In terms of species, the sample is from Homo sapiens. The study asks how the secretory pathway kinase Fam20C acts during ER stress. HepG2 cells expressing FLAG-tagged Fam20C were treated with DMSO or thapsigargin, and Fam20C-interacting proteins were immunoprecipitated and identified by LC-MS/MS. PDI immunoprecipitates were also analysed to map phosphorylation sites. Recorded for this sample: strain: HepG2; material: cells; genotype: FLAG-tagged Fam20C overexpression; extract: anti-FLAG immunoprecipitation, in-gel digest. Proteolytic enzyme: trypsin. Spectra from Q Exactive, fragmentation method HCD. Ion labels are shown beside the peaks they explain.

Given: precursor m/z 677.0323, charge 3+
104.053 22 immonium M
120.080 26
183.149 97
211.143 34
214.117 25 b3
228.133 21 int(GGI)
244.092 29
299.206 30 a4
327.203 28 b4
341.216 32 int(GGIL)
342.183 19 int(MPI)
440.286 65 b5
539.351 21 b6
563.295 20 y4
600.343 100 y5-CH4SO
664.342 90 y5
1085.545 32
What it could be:
1. VGGILVMPIEDQLTQIM(ox)R [90%]
Modifications: oxidation on M17 | Calculated monoisotopic mass: 2028.0748 Da | Mass error: +0.1 ppm | Matched intensity: 68% | Cleavages seen: 6 of 17 | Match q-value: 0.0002 | Protein: Protein-L-isoaspartate O-methyltransferase domain-containing protein 1 (PCMTD1, Q96MG8) | Location: 183-200 | Organism: Homo sapiens | Observed mass: 2028.075 Da | Order not fixed by the main ion series: V1-G3, M7-L13, Q15-R18